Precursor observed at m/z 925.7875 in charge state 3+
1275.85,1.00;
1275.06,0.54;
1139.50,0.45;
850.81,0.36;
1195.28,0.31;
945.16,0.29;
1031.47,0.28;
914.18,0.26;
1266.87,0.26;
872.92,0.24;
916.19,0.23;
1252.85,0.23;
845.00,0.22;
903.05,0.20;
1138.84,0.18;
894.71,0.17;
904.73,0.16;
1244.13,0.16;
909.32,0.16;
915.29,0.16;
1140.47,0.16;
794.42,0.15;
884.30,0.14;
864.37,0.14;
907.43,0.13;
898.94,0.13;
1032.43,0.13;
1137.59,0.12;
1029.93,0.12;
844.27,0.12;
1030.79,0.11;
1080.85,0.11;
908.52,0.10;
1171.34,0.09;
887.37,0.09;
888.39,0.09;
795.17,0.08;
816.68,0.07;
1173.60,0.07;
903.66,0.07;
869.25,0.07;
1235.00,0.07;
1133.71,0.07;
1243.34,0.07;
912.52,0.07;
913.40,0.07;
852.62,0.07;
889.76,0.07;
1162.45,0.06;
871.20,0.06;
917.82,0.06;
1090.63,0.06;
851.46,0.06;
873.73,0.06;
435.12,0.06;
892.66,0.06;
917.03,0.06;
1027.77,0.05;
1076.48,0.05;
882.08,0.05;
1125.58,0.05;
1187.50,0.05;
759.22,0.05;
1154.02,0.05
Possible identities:
#1 IIC[+57.0215]DNTGITTVSKNNIFM[+15.9949]SNTYPR - high
Elemental formula: C118H191N33O40S2
Cleavages seen: 14 of 23
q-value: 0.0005
Taxon: Mus musculus
Labelled peaks:
1275.85,1.00 none;
1275.06,0.54 y22++;
1139.50,0.45 none;
850.81,0.36 y22+++;
1195.28,0.31 y21++;
945.16,0.29 y16++;
1031.47,0.28 y8;
914.18,0.26 none;
1266.87,0.26 none;
872.92,0.24 b16++;
916.19,0.23 none;
1252.85,0.23 b22++;
845.00,0.22 none;
903.05,0.20 none;
1138.84,0.18 none;
894.71,0.17 y15++;
904.73,0.16 none;
1244.13,0.16 none;
909.32,0.16 none;
915.29,0.16 none;
1140.47,0.16 none;
794.42,0.15 y13++;
884.30,0.14 y7;
864.37,0.14 none;
907.43,0.13 none;
898.94,0.13 none;
1032.43,0.13 y8 M+1;
1137.59,0.12 y20++;
1029.93,0.12 y18++;
844.27,0.12 y14++;
1030.79,0.11 none;
1080.85,0.11 y19++;
908.52,0.10 none;
1171.34,0.09 b21++;
887.37,0.09 b8;
888.39,0.09 none;
795.17,0.08 none;
816.68,0.07 b15++;
1173.60,0.07 none;
903.66,0.07 none;
869.25,0.07 none;
1235.00,0.07 none;
1133.71,0.07 none;
1243.34,0.07 none;
912.52,0.07 none;
913.40,0.07 none;
852.62,0.07 none;
889.76,0.07 none;
1162.45,0.06 none;
871.20,0.06 none;
917.82,0.06 none;
1090.63,0.06 none;
851.46,0.06 none;
873.73,0.06 none;
435.12,0.06 y3;
892.66,0.06 none;
917.03,0.06 none;
1027.77,0.05 none;
1076.48,0.05 none;
882.08,0.05 none;
1125.58,0.05 none;
1187.50,0.05 none;
759.22,0.05 none;
1154.02,0.05 none

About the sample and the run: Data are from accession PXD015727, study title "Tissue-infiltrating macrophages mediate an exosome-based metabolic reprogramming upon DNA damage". Organism: Mus musculus. The peptides come from proteins digested with trypsin. Data were collected on LTQ Orbitrap. Fragment tolerance: 0.5 m/z.